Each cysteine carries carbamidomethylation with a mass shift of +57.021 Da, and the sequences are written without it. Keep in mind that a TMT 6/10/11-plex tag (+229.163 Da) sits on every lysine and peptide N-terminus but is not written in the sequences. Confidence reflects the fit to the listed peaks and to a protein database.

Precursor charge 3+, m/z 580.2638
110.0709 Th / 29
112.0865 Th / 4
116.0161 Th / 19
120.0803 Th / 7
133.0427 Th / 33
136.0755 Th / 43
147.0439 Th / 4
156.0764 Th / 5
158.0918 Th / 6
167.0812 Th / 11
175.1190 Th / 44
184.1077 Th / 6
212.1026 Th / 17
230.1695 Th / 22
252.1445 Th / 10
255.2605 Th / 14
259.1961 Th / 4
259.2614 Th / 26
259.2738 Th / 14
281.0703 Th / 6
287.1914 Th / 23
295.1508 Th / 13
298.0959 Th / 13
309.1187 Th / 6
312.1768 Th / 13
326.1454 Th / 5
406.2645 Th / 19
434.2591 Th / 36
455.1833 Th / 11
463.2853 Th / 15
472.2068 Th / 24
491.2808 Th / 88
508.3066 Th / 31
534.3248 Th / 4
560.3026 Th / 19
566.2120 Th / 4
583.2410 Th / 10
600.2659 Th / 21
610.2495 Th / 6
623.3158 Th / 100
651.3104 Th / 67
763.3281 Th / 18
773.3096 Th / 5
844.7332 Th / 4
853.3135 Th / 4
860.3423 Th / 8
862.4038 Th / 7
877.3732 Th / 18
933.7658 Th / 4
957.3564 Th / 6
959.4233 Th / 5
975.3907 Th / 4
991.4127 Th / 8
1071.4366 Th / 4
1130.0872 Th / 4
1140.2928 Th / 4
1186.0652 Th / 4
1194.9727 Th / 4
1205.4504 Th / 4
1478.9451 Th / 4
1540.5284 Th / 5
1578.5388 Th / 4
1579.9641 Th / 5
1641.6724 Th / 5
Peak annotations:
175.12 → y1 +R
312.18 → y2 +H
472.21 → y3 +C
600.27 → y4 +Q
763.33 → y5 +Y
877.37 → y6 +N
991.41 → y7 +N
287.19 → b1 +G
434.26 → b2 +F
491.28 → b3 +G
651.31 → b4 +C
862.40 → b6 +PN
158.09 → y1-NH3
295.15 → y2-NH3
455.18 → y3-NH3
583.24 → y4-NH3
860.34 → y6-NH3
1071.44 → y8-NH3
959.42 → b7-NH3
259.20 → a1
406.26 → a2
463.29 → a3
623.32 → a4
184.11 → PN-CO internal
212.10 → PN internal
298.10 → CH internal
326.15 → PNN internal
110.07 → immonium H
112.09 → immonium R-NH3
120.08 → immonium F
133.04 → immonium C(cam)
136.08 → immonium Y
230.17 → intact tag
Putative IDs:
- GFGCPNNYQCHR: high, 99%
Mods: only the fixed ones; Formula: C70[13C]4H108N23[15N]O21S2; Matched intensity: 75%; Bonds covered: 11 of 11; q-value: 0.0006; Protein: Defensin MGD-1 (FH3, P80571); Location: 1-12; Precursor neutral mass: 1737.770 Da; Order not fixed by the main ion series: none

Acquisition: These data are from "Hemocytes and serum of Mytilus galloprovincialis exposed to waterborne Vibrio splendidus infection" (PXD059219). The sample was prepared from Mytilus galloprovincialis. Experimental condition: run type: fraction series; material: hemocytes; tmt mix: 5 control and 5 Vibrio splendidus infected pools; fraction: high pH fraction 5. Peptides were produced with trypsin as the protease. The instrument in this experiment was LTQ Orbitrap Elite.